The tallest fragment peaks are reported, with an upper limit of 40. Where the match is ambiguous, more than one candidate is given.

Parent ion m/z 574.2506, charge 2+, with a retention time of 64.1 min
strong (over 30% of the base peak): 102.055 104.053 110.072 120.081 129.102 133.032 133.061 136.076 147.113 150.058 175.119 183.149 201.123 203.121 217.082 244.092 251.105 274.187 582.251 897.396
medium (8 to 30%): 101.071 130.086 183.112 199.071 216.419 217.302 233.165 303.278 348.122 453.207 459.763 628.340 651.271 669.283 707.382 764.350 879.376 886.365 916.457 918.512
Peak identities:
a1: 102.055
M immonium: 104.053
H immonium: 110.072
y1: 150.058
b2-H2O: 199.071
b2: 217.082
y2: 251.105
y3-H2O: 348.122
b4: 453.207
b5: 582.251
b6-H2O: 651.271
b6: 669.283
b7-H2O: 764.350
b8-H2O: 879.376
b8: 897.396
Top hit: ESVHESIDTM (confidence 0.99)
Elemental formula: C46H74N12O20S
Precursor error: +0.3 ppm
Backbone bonds with an ion: 6 of 9
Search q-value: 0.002
Species: Homo sapiens
Peptide ends: one end was not made by the enzyme
Order taken from the database: E1-S2, V3-H4, I7-D8

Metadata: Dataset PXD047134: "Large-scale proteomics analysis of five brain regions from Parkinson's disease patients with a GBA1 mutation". organism=Homo sapiens. Recorded for this sample: material: brain tissue; clinical group: control. The enzyme used for digestion was trypsin. Fragmentation: HCD; instrument: Q Exactive HF.